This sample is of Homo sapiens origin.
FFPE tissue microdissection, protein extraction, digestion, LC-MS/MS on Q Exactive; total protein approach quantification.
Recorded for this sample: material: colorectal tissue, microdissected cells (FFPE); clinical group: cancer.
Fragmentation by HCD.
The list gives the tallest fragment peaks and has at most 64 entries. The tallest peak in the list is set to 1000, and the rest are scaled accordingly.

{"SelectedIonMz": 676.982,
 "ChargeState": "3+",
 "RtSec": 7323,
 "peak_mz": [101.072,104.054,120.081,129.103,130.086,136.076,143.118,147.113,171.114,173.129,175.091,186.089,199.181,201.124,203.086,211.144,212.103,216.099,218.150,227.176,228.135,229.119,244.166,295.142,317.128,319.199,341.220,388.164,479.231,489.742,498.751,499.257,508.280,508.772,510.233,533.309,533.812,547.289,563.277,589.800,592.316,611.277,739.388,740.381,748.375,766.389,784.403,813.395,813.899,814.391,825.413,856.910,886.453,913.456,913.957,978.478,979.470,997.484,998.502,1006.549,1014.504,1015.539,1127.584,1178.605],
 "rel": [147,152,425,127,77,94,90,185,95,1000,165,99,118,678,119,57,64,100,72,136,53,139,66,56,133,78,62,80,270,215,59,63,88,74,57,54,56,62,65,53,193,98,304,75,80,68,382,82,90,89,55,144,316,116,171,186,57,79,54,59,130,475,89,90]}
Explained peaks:
y1 +K 147.113
y2 +A 218.150
y3 +T 319.199
y4 +C(cam) 479.231
y5 +I 592.316
y6 +F 739.388
y7 +F 886.453
y8 +Q 1014.504
y16++ 856.910
b2 +MA 203.086
b3 +N 317.128
b4 +A 388.164
y1-H2O 129.103
y1-NH3 130.086
y2-NH3 201.124
y8-NH3 997.484
y8-H2O++ 498.751
a2 175.091
SQFF internal 510.233
immonium Q 101.072
immonium M 104.054
immonium F 120.081
Leading candidate: MANAGPNTNGSQFFIC(cam)TAK (prob. 0.99)
Modified residues: carbamidomethylation on C16
Calculated monoisotopic mass: 2027.9193 Da
Explained intensity: 43%
Bond coverage: 11 of 18